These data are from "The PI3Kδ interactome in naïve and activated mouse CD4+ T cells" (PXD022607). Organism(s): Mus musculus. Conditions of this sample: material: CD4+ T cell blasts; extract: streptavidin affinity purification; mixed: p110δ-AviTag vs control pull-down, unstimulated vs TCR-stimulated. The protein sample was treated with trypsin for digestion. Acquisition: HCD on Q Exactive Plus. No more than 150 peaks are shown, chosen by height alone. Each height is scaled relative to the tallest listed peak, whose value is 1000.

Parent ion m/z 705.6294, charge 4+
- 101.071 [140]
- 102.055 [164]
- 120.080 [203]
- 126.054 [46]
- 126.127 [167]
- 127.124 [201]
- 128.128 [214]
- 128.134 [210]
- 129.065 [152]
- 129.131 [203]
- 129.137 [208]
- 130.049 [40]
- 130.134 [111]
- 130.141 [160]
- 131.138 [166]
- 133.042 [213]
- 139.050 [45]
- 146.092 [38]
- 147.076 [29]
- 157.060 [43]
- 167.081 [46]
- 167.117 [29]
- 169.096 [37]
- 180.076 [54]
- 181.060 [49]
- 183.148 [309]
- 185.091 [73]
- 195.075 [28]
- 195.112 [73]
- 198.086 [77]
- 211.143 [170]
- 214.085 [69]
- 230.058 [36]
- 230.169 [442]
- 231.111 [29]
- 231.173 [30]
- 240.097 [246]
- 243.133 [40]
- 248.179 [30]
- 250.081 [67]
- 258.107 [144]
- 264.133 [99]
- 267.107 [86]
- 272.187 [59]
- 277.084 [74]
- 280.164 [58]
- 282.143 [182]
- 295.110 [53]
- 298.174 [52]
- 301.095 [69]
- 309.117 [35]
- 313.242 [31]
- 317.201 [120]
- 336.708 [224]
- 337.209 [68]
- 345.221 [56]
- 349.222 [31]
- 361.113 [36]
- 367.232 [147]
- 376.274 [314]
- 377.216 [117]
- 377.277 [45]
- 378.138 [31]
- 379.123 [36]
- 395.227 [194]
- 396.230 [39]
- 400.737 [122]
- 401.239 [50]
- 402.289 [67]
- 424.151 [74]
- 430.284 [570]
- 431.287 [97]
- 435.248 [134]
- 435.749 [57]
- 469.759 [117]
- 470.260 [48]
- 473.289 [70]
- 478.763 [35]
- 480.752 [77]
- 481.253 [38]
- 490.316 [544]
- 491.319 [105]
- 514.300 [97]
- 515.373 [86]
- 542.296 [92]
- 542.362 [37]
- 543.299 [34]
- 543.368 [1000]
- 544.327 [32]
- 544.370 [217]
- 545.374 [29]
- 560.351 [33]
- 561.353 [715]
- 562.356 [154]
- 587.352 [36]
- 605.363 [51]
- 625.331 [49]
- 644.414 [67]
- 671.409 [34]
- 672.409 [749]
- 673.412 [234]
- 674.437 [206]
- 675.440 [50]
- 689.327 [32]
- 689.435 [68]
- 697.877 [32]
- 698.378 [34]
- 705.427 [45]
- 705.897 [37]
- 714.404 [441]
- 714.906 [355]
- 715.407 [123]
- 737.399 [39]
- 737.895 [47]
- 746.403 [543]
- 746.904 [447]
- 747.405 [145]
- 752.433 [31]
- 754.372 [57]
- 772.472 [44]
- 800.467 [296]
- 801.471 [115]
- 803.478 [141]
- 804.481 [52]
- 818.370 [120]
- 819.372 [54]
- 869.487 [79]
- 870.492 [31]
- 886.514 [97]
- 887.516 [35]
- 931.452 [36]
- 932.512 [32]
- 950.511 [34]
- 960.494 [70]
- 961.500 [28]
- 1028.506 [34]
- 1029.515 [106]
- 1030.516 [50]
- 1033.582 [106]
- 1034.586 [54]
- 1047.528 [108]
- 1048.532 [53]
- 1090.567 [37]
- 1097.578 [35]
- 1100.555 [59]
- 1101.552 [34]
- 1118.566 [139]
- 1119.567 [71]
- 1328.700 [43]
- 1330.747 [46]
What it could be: {"[TMT6plex]-SLIEQC[Carbamidomethyl]SAPLPPSIFM[Oxidation]ELANK[TMT6plex]": 0.99}
Share of listed intensity explained: 81% | Backbone bonds with an ion: 17 of 20 | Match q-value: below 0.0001 | Species: Mus musculus | Measured neutral mass: 2818.488 Da | Stretches of unproven order: P9-L10, P12-I14
Annotation:
* 376.274 = y1
* 490.316 = y2
* 561.353 = y3
* 674.437 = y4
* 803.478 = y5
* 950.511 = y6
* 1097.578 = y7
* 697.877 = y10^2+
* 746.403 = y11^2+
* 317.201 = b1
* 430.284 = b2
* 543.368 = b3
* 672.409 = b4
* 800.467 = b5
* 960.494 = b6
* 1047.528 = b7
* 1118.566 = b8
* 1328.700 = b10
* 473.289 = y2-NH3
* 544.327 = y3-NH3
* 886.514 = y6-CH4SO
* 1033.582 = y7-CH4SO
* 1330.747 = y10-CH4SO
* 714.404 = y11-CH4SO^2+
* 737.399 = y11-H2O^2+
* 737.895 = y11-NH3^2+
* 1029.515 = b7-H2O
* 1100.555 = b8-H2O
* 402.289 = a2
* 515.373 = a3
* 644.414 = a4
* 772.472 = a5
* 1090.567 = a8
* 167.081 = int. PS-H2O
* 167.117 = int. PP-CO
* 169.096 = int. AP
* 183.148 = int. PL-CO
* 185.091 = int. PS
* 195.112 = int. PP
* 211.143 = int. PL
* 240.097 = int. EQ-H2O
* 243.133 = int. IE
* 258.107 = int. EQ
* 264.133 = int. PPS-H2O
* 277.084 = int. M[Oxidation]E
* 280.164 = int. PSI-H2O
* 282.143 = int. PPS
* 295.110 = int. FM[Oxidation]
* 298.174 = int. PSI
* 395.227 = int. LPPS
* 424.151 = int. FM[Oxidation]E
* 542.296 = int. PPSIF
* 605.363 = int. PLPPSI
* 689.327 = int. PPSIFM[Oxidation]
* 101.071 = immonium Q
* 102.055 = immonium E
* 120.080 = immonium F
* 133.042 = immonium C(cam)
* 230.169 = tag ion
* 126.127 = reporter ion
* 127.124 = reporter ion
* 128.128 = reporter ion
* 128.134 = reporter ion
* 129.131 = reporter ion
* 129.137 = reporter ion
* 130.134 = reporter ion
* 130.141 = reporter ion
* 131.138 = reporter ion
* 231.173 = tag ion isotope
* 377.277 = y1 isotope
* 396.230 = int. LPPS isotope
* 431.287 = b2 isotope
* 491.319 = y2 isotope
* 543.299 = int. PPSIF isotope
* 544.370 = b3 isotope
* 545.374 = b3 2nd isotope
* 562.356 = y3 isotope
* 673.412 = b4 isotope
* 675.440 = y4 isotope
* 698.378 = y10^2+ isotope
* 714.906 = y11-CH4SO^2+ isotope
* 715.407 = y11-CH4SO^2+ 2nd isotope
* 746.904 = y11^2+ isotope
* 747.405 = y11^2+ 2nd isotope
* 801.471 = b5 isotope
* 804.481 = y5 isotope
* 887.516 = y6-CH4SO isotope
* 961.500 = b6 isotope
* 1030.516 = b7-H2O isotope
* 1034.586 = y7-CH4SO isotope
* 1048.532 = b7 isotope
* 1101.552 = b8-H2O isotope
* 1119.567 = b8 isotope